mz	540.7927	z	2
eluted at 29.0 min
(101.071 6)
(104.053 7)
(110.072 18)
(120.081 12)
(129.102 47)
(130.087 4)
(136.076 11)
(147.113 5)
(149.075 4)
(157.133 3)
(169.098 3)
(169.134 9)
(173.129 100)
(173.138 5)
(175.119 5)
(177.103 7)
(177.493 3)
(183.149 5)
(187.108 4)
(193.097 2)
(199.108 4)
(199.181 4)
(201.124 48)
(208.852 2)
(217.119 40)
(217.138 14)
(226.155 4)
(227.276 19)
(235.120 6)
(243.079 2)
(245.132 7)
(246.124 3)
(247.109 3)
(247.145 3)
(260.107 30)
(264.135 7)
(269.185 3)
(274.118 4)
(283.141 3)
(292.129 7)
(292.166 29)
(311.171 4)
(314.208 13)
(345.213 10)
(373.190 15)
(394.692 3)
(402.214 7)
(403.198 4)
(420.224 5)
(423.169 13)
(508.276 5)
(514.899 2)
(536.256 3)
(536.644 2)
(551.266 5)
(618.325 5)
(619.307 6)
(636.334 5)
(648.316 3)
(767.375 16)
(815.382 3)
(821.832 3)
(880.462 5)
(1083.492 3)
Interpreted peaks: 217.119 = y2, 345.213 = y3, 508.276 = y4, 636.334 = y5, 767.375 = y6, 880.462 = y7, 201.124 = b2, 314.208 = b3, 199.108 = y2-H2O, 618.325 = y5-H2O, 619.307 = y5-NH3, 173.129 = a2, 217.138 = internal IM-CO, 226.155 = internal KP, 245.132 = internal IM, 260.107 = internal MQ, 264.135 = internal QY-CO, 292.129 = internal QY, 292.166 = internal YK, 373.190 = internal IMQ, 420.224 = internal QYK, 423.169 = internal MQY, 536.256 = internal IMQY, 551.266 = internal MQYK, 101.071 = Imm-Q, 104.053 = Imm-M, 136.076 = Imm-Y
Peptide: SLIMQYKPT, 0.99
Formula: C49H81N11O14S
Calculated mass: 1079.5685 Da
Cleavages seen: 6 of 8
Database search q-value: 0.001
Measured neutral mass: 1079.571 Da
Peptide ends: one end was not made by the enzyme
Stretches of unproven order: S1-L2, P8-T9

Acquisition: The protease here was trypsin. Fragmentation was carried out by HCD.